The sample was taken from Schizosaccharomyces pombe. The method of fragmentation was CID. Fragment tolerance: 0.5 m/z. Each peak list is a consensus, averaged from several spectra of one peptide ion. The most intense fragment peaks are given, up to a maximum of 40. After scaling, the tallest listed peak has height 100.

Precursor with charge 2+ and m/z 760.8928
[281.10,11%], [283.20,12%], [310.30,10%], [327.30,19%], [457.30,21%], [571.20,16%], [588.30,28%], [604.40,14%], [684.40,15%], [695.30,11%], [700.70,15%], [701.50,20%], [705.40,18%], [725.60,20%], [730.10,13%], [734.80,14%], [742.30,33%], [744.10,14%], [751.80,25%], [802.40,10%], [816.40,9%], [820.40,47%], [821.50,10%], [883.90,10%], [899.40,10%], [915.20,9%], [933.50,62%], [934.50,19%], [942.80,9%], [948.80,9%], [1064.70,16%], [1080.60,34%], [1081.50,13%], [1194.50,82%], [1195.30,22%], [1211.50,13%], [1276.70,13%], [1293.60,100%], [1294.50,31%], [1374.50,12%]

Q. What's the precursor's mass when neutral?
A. 1519.771 Da, the result of (m/z minus 1.00728) times 2.

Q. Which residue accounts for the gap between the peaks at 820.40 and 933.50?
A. The distance between the peaks is 113.10, which fits the residue mass of leucine or isoleucine (L/I), 113.08.

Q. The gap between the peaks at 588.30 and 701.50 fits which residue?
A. The gap equals 113.20 and corresponds to leucine or isoleucine (L/I), which has a residue mass of 113.08.

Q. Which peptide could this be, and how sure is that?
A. NIVNFIDTFFYK
Reliability: confident, 99%

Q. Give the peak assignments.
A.
457.30 → y(3) +FYK
604.40 → y(4) +F
705.40 → y(5) +T
820.40 → y(6) +D
933.50 → y(7) +I
1080.60 → y(8) +F
1194.50 → y(9) +N
1293.60 → y(10) +V
327.30 → b(3) +NIV
588.30 → b(5) +NF
701.50 → b(6) +I
816.40 → b(7) +D
1064.70 → b(9) +TF
802.40 → y(6)-H2O
1276.70 → y(10)-NH3
571.20 → b(5)-NH3
684.40 → b(6)-NH3
310.30 → y(2) or b(3)-NH3
751.80 → precursor-H2O^2
821.50 → y(6) iso1
934.50 → y(7) iso1
1081.50 → y(8) iso1
1195.30 → y(9) iso1
1294.50 → y(10) iso1

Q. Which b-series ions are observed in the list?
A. b3, b5, b6, b7 and b9.

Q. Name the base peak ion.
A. m/z 1293.60: y(10), the last 10 residues (VNFIDTFFYK), charge 1+.

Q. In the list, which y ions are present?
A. y3, y4, y5, y6, y7, y8, y9 and y10.